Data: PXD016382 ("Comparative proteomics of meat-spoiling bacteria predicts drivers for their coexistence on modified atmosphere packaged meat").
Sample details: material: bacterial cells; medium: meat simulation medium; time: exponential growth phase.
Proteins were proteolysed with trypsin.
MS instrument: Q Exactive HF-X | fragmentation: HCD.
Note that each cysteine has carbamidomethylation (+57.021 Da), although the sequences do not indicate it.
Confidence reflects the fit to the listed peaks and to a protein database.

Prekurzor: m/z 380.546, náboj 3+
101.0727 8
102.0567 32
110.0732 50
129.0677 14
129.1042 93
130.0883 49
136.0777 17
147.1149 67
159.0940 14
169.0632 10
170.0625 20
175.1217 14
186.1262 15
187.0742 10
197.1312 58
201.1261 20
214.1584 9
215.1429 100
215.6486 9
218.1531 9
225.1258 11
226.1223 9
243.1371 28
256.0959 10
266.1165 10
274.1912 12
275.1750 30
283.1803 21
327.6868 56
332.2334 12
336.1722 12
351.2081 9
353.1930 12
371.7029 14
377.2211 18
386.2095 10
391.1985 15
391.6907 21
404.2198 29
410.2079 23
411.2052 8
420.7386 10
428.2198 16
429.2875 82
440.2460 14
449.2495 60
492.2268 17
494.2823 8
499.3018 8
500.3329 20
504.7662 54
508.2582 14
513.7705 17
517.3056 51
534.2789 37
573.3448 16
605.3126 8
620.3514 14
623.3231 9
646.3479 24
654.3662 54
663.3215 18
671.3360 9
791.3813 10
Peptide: LEGSVHIEGAK, confident
Mods: none
Chemical formula: C49H82N14O17
Explained intensity: 59%
Backbone bonds with an ion: 10 of 10
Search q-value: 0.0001
Protein: UDP-N-acetylglucosamine 1-carboxyvinyltransferase (murA, A0A1D2JY01)
Species: Brochothrix thermosphacta
Measured neutral mass: 1138.616 Da
Residues whose order the peaks leave open: none
Matched peaks: internal-GA-CO 101.0727, Imm-E 102.0567, Imm-H 110.0732, internal-GA 129.0677, y1-H2O 129.1042, y1-NH3 130.0883, y1 147.1149, internal-EG-H2O 169.0632, internal-EG 187.0742, y2-NH3 201.1261, a2 215.1429, y2 218.1531, b2-H2O 225.1258, b2 243.1371, y3 275.1750, y6++ 327.6868, y7++ 377.2211, y4-H2O 386.2095, y4 404.2198, y8++ 420.7386, y9-H2O++ 440.2460, y9++ 449.2495, y10-H2O++ 504.7662, y10++ 513.7705, y5 517.3056, b6-H2O 605.3126, b6 623.3231, y6 654.3662